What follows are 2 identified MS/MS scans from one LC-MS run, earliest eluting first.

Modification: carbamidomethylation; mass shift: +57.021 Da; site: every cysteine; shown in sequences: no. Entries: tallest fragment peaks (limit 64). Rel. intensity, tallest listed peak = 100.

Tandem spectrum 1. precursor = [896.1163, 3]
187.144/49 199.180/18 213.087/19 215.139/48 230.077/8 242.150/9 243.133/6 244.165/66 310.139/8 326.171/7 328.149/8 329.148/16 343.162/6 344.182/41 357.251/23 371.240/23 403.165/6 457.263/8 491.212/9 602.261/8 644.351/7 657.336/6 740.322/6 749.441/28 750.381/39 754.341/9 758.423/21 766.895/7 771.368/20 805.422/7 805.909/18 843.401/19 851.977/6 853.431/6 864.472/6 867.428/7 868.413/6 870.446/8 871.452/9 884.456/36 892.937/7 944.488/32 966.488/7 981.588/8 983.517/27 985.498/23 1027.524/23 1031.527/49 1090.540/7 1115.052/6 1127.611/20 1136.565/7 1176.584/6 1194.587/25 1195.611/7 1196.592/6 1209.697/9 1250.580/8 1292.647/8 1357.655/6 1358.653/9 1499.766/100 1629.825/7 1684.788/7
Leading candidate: TLELCVDNLQPDFLYDHIQPVR via the M+1 peak
ID confidence: 90%
Modified residues: only the fixed ones | Monoisotopic mass: 2684.3268 Da | Share of listed intensity explained: 48% | Source protein: Transformation/transcription domain-associated protein (TRRAP, Q9Y4A5) | Residues whose order the peaks leave open: C5-V6, D7-Q10, P11-D12, F13-L14, H17-Q19, P20-R22
Interpreted peaks:
1499.766 → y12
187.144 → a2
215.139 → b2
344.182 → b3
750.381 → y12(2+)
749.441 → y6
371.240 → y3
1027.524 → y8
985.498 → y16(2+)
213.087 → int PD
805.909 → y13-NH3(2+)
329.148 → int VDN
242.150 → int LQ
457.263 → b4
1292.647 → y21(2+)
230.077 → int DN
805.422 → y13-H2O(2+)
326.171 → b3-H2O
644.351 → y10(2+)
343.162 → int DNL
243.133 → int LE
403.165 → int ELC
864.472 → y7
1115.052 → y18(2+)

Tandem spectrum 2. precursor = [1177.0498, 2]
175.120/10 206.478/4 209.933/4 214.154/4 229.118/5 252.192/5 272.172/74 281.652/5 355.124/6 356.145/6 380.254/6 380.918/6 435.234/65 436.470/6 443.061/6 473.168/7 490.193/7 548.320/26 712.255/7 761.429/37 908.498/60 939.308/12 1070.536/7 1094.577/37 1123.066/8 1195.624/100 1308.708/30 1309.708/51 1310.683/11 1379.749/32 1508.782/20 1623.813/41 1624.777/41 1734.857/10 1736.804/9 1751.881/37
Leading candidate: DEGGNQQDEAITWFNVIYPR via the M+1 peak
ID confidence: 90%
Modified residues: none | Monoisotopic mass: 2351.0818 Da | Share of listed intensity explained: 79% | Source protein: Bifunctional arginine demethylase and lysyl-hydroxylase JMJD6 (JMJD6, Q6NYC1) | Residues whose order the peaks leave open: D1-Q6, N15-V16
Interpreted peaks:
1195.624 → y9
272.172 → y2
435.234 → y3
908.498 → y7
1309.708 → y10 isotope
1623.813 → y13
1094.577 → y8
1751.881 → y14
761.429 → y6
1379.749 → y11
1308.708 → y10
548.320 → y4
1508.782 → y12
175.120 → y1
1734.857 → y14-NH3
712.255 → b7-NH3

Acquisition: Derived from Homo sapiens. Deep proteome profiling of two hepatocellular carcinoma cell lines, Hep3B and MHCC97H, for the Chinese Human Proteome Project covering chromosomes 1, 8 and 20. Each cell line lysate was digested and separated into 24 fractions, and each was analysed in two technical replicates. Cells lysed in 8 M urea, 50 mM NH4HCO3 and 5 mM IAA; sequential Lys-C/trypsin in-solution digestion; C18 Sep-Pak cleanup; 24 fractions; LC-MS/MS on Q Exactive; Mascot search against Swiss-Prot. Recorded for this sample: run type: fraction series; strain: MHCC97H; material: cells; health: hepatocellular carcinoma; method: Q Exactive, data-dependent LC-MS/MS; fraction: fraction 10. For these spectra the fragmentation method was HCD.